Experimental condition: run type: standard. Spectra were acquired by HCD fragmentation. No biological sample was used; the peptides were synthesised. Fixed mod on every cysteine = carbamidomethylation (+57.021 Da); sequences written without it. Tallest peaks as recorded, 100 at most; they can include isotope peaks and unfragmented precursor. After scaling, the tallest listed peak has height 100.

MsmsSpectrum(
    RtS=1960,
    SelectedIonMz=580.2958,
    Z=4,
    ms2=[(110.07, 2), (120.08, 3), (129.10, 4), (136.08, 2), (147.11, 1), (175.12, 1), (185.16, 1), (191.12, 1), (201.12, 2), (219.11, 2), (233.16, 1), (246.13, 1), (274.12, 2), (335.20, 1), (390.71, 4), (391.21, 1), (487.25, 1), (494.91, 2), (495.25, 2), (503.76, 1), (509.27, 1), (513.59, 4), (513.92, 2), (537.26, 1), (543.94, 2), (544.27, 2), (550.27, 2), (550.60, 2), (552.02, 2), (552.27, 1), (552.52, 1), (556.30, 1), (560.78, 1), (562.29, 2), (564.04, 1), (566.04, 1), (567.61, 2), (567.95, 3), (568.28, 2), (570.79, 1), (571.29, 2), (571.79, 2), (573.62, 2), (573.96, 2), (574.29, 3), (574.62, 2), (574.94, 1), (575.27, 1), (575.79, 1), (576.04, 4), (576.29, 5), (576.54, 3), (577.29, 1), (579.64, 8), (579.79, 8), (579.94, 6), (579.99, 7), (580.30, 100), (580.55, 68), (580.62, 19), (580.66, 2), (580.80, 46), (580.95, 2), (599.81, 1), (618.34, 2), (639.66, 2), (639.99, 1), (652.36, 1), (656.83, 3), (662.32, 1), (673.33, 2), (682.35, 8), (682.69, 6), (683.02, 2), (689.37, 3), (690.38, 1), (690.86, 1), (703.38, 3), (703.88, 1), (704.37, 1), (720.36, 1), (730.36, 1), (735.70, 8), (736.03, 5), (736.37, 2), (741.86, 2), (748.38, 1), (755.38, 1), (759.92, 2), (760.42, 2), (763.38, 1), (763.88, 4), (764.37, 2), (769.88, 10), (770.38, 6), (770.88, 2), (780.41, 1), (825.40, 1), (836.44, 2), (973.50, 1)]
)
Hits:
1. LCKIHQPENPQHFACLLGR | very high
Molecular formula: C101H160N32O27S2
Fragment assignments: 580.30 = p 4+; 580.55 = p 4+ isotope; 580.80 = p 4+ 2nd isotope; 769.88 = y13 2+; 682.35 = y17 3+; 735.70 = y18 3+; 682.69 = y17 3+ isotope; 770.38 = y13 2+ isotope; 736.03 = y18 3+ isotope; 576.29 = p-NH3 4+ isotope; 576.04 = p-NH3 4+; 390.71 = b6 2+; 513.59 = y13 3+; 576.54 = p-NH3 4+ 2nd isotope; 120.08 = immonium F; 689.37 = y6; 656.83 = y11 2+; 567.95 = b14 3+ isotope; 274.12 = b2; 736.37 = y18 3+ 2nd isotope; 543.94 = b13 3+; 618.34 = y5; 494.91 = b12 3+; 513.92 = y13 3+ isotope; 567.61 = b14 3+; 683.02 = y17 3+ 2nd isotope; 673.33 = b11 2+; 741.86 = b12 2+; 770.88 = y13 2+ 2nd isotope; 495.25 = b12 3+ isotope; 552.02 = y18 4+; 219.11 = internal-FA; 836.44 = y7; 544.27 = b13 3+ isotope; 639.66 = y16 3+; 110.07 = immonium H; 568.28 = b14 3+ 2nd isotope; 191.12 = internal-FA-CO; 175.12 = y1; 599.81 = y10 2+; 780.41 = b6; 391.21 = b6 2+ isotope; 552.27 = b9-NH3 2+; 575.79 = p-H2O 4+; 560.78 = b9 2+; 652.36 = b5; 973.50 = y8; 503.76 = b8 2+; 825.40 = y14-NH3 2+; 690.38 = y6 isotope; 487.25 = y8 2+; 246.13 = a2; 639.99 = y16 3+ isotope